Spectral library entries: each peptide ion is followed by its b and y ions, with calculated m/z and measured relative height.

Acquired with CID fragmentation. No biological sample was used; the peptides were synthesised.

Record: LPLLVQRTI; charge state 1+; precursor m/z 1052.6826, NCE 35
939.599  9999 y8
820.540  3501 b7
921.588  2199 b8
536.381  1100 b5
664.439  1000 b6
324.228  900 b3
437.312  800 b4
729.462  600 y6
842.546  500 y7
517.309  300 y4
616.378  300 y5
389.251  200 y3

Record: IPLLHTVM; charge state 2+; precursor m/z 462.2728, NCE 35
405.731  9999 y7^2+
387.747  5497 b7^2+
774.487  4299 b7
810.454  3300 y7
713.401  2600 y6
150.058  1800 y1
675.419  1200 b6
211.144  1100 b2
338.213  1100 b6^2+
574.371  1100 b5
350.174  700 y3
357.204  700 y6^2+
249.127  600 y2
600.317  600 y5
324.228  500 b3
487.233  400 y4
437.312  200 b4

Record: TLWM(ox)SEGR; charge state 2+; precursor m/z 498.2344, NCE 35
391.169  9999 y6^2+
781.330  6201 y6
215.139  1400 b2
448.215  1400 y4
595.250  1200 y5
764.328  700 b6
548.254  500 b4
401.218  400 b3
232.140  300 y2
361.183  200 y3

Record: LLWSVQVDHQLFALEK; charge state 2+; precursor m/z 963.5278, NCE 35
850.444  9999 y14^2+
1100.573  5898 y9
1199.642  4799 y10
1327.700  4699 y11
985.547  3501 y8
757.404  3200 y13^2+
1319.711  2700 b11
1466.779  2600 b12
1537.816  2500 b13
1650.900  2099 b14
607.345  1999 y5
848.488  1600 y7
460.277  1500 y4
720.429  1500 y6
906.986  1400 y15^2+
769.412  1300 b13^2+
1206.627  1300 b10
1426.769  1300 y12
1513.801  1200 y13
1078.568  1100 b9
389.239  1000 y3
826.482  1000 b7
941.509  1000 b8
1779.943  1000 b15
500.287  600 b4
713.888  600 y12^2+
727.414  600 b6
733.893  600 b12^2+
660.359  500 b11^2+
664.354  500 y11^2+
825.954  500 b14^2+
413.255  400 b3
599.355  400 b5
276.155  300 y2
603.817  300 b10^2+
890.475  300 b15^2+
1699.880  300 y14
600.325  200 y10^2+

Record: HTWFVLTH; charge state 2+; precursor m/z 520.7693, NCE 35
802.425  9999 y6
239.114  5000 b2
885.462  4167 b7
903.472  4167 y7
784.414  3332 b6
156.077  2500 y1
257.124  2500 y2
370.208  2500 y3
443.235  2500 b7^2+
616.345  2500 y5
671.330  2500 b5
469.277  1666 y4
425.193  833 b3
452.240  833 y7^2+

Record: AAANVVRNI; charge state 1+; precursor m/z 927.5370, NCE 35
682.399  9999 b7
796.442  6000 b8
427.230  2800 b5
526.298  1600 b6
600.383  1200 y5
328.162  800 b4
402.246  800 y3
501.314  800 y4
714.426  800 y6
785.463  800 y7

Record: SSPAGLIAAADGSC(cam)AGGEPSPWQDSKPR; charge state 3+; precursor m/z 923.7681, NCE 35
1072.477  9999 y21^2+
1129.019  7928 y22^2+
1036.958  6548 y20^2+
1001.440  4827 y19^2+
1214.072  3104 y24^2+
908.408  2759 y17^2+
599.304  2413 y10^2+
965.921  2068 y18^2+
879.897  1723 y16^2+
1249.590  1723 y25^2+
1298.116  1723 y26^2+
507.262  1379 y8^2+
839.462  1379 b10
1185.561  1379 y23^2+
836.381  1034 y15^2+
626.351  690 b7
697.388  690 b8
756.365  690 y14^2+
768.425  690 b9
954.489  690 b11
1572.696  690 b18
487.299  345 y4
513.267  345 b6
692.336  345 y12^2+
720.847  345 y13^2+

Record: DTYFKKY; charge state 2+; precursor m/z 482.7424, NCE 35
425.229  9999 y6^2+
374.705  4099 y5^2+
748.403  3701 y5
585.340  3300 y4
783.404  2400 b6
182.081  1899 y1
310.176  1400 y2
438.271  1000 y3
217.082  900 b2
527.214  700 b4
380.145  600 b3
392.205  600 b6^2+
293.173  300 y4^2+
655.309  200 b5

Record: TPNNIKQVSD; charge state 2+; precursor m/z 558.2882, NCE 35
540.278  9999 b5
895.500  5898 b8
576.299  4499 y5
221.077  3000 y2
507.764  3000 y9^2+
491.769  2500 b9^2+
917.469  2400 y8
448.204  2199 y4
689.383  1899 y6
427.194  1600 b4
803.426  1300 y7
459.238  1200 y8^2+
796.431  1200 b7
668.373  800 b6
398.719  600 b7^2+
199.108  400 b2
345.195  400 y6^2+
402.217  400 y7^2+
320.145  300 y3
982.532  200 b9
1014.521  200 y9

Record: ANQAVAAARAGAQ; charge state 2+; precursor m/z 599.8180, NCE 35
715.385  9999 y8
573.310  7001 y6
853.464  5698 b9
502.273  4899 y5
644.347  4899 y7
484.251  4799 b5
555.289  4599 b6
1052.560  3999 b12
526.783  3601 b12^2+
981.522  3000 b11
346.172  2900 y4
697.363  2900 b8
814.453  2900 y9
924.501  2700 b10
626.326  2099 b7
564.299  1999 y12^2+
507.278  1800 y11^2+
385.183  1700 b4
885.490  1300 y10
491.265  1100 b11^2+
218.114  1000 y2
275.135  700 y3
314.146  700 b3
407.730  400 y9^2+
462.754  400 b10^2+
427.236  300 b9^2+
443.249  200 y10^2+
1013.549  200 y11
186.087  100 b2

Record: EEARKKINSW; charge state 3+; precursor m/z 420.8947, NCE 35
528.793  9999 b9^2+
205.097  3999 y1
501.796  3999 y8^2+
406.172  1999 y3

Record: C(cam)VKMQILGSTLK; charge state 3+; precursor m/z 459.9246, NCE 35
505.298  9999 y5
618.382  6000 y6
380.696  4499 b6^2+
437.238  3999 b7^2+
760.384  3300 b6
366.237  2800 y7^2+
647.300  2400 b5
309.695  1899 y6^2+
559.834  1899 y10^2+
448.277  1300 y4
731.466  1000 y7
324.154  800 b5^2+
260.106  400 b2
509.265  300 b9^2+
388.201  200 b3
495.786  200 y9^2+
519.242  200 b4
609.368  200 y11^2+
361.245  100 y3
430.266  100 y8^2+
616.331  100 b11^2+